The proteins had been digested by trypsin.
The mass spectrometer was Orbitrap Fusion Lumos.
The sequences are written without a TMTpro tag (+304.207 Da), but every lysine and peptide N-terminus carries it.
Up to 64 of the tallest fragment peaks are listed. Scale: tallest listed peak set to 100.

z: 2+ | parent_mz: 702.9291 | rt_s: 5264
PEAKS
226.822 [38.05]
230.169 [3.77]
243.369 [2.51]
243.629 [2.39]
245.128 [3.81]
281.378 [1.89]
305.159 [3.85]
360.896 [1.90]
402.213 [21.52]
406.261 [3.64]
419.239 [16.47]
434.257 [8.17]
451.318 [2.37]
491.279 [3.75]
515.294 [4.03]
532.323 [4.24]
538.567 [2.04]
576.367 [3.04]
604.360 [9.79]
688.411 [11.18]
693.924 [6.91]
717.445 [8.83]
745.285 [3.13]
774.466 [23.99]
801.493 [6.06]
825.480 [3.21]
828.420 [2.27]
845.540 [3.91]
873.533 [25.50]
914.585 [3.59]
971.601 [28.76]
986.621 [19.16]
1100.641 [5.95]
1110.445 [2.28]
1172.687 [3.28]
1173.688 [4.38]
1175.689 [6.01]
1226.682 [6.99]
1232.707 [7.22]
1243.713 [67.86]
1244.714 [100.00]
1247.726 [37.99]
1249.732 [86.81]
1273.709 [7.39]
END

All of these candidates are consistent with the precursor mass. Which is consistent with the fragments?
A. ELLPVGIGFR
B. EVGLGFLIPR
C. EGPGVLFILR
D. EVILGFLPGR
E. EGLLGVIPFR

The peptide is EGLLGVIPFR (E). The b and y ion matches total 2 for A, 2 for B, 4 for C, 2 for D and 13 for E.

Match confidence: confident, 99%
Peak assignments:
| m/z | ion |
|---|---|
| 305.159 | y2-17 |
| 402.213 | y3-17 |
| 406.261 | a1 |
| 419.239 | y3 |
| 434.257 | b1 |
| 491.279 | b2 |
| 515.294 | y4-17 |
| 532.323 | y4 |
| 576.367 | a3 |
| 604.360 | b3 |
| 688.411 | y6 |
| 693.924 | precursor-18^2 |
| 717.445 | b4 |
| 774.466 | b5 |
| 801.493 | y7 |
| 845.540 | a6 |
| 873.533 | b6 |
| 914.585 | y8 |
| 971.601 | y9 |
| 986.621 | b7 |